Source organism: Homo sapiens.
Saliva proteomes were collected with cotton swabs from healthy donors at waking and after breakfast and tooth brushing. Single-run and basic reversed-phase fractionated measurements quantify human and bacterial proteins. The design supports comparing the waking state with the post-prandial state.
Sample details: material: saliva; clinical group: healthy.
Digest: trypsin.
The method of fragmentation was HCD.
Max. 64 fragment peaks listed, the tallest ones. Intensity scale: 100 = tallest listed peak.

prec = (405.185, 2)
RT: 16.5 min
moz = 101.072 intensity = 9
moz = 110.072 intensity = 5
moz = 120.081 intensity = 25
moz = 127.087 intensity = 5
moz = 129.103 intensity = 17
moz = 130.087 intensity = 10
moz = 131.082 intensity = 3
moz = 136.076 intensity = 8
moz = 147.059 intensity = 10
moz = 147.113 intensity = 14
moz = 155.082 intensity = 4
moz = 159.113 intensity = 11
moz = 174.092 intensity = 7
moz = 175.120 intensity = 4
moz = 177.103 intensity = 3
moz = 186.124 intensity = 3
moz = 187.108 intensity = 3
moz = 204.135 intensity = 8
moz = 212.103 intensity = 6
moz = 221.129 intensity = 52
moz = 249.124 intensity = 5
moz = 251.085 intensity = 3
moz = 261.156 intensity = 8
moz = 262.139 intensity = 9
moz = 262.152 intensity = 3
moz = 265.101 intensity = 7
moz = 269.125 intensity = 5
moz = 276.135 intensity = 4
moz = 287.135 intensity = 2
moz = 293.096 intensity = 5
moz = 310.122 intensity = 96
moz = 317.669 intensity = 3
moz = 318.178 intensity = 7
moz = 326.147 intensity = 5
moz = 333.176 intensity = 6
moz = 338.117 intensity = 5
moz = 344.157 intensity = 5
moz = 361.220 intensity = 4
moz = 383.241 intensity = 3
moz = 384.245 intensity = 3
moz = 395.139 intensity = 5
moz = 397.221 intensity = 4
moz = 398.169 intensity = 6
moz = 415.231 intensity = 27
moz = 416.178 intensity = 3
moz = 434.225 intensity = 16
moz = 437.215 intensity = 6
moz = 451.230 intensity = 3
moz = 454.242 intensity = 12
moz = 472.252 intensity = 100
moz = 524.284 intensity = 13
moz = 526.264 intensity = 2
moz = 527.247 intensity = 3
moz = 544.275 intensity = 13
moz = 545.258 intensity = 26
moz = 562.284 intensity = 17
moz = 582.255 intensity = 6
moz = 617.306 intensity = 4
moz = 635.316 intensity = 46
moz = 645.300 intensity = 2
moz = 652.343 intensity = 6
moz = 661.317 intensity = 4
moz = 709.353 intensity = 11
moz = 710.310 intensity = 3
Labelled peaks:
y6: 472.252
a2: 310.122
y7: 635.316
y5: 415.231
y1-H2O: 129.103
y1: 147.113
a1: 147.059
y1-NH3: 130.087
y3: 261.156
immonium Y: 136.076
y2: 204.135
y4: 318.178
GPG internal: 212.103
GPGG internal: 269.125
b2: 338.117
b3: 395.139
GP-CO internal: 127.087
GP internal: 155.082
y2-H2O: 186.124
y2-NH3: 187.108
Proposed sequence: [+43.0058]-MYGPGGGK
Certainty: 0.99
Alternatives: none close
Modified residues: carbamylation on the N-terminus; Chemical formula: C34H52N10O11S; Calculated mass: 808.3538 Da; Protein: Pancreatic adenocarcinoma up-regulated factor (ZG16B, Q96DA0); Protein's organism: Homo sapiens; Residues the ladder does not order: none